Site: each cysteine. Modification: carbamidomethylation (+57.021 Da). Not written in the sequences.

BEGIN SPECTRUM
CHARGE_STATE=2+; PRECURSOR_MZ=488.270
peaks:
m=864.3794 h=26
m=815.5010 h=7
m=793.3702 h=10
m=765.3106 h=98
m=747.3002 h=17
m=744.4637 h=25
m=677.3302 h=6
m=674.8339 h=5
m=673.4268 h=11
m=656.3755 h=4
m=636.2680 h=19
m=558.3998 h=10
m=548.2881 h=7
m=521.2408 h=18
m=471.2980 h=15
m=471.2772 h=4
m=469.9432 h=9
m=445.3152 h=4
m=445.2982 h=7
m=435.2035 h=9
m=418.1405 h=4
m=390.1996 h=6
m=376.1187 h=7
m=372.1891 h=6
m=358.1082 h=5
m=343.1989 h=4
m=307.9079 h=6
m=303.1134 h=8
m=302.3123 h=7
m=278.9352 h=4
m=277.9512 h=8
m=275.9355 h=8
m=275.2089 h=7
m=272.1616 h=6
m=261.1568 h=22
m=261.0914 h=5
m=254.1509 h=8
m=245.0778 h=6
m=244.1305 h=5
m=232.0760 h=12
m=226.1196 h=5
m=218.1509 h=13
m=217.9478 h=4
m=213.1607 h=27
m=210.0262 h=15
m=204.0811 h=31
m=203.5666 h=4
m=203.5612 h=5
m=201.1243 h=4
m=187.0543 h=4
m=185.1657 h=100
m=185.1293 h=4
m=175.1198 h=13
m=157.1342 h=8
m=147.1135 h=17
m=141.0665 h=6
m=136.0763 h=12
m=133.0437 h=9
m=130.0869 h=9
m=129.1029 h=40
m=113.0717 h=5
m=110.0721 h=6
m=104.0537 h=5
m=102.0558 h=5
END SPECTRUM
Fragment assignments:
  147.1135 y1
  275.2089 y2
  445.3152 y4
  558.3998 y5
  673.4268 y6
  744.4637 y7
  815.5010 y8
  232.0760 b2
  303.1134 b3
  418.1405 b4
  129.1029 y1-H2O
  130.0869 y1-NH3
  133.0437 a1
  204.0811 a2
Rank 1: CAADLGLKK
Chance of being right: 99%
Not ruled out: nothing close
Share of listed intensity explained: 24% | Bond coverage: 7 of 8 | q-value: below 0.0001

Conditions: The origin of the sample is Bos taurus. Conditions of this sample: material: in vitro matured oocytes (pool of 200). Enzyme: trypsin. Spectra were acquired on Q Exactive.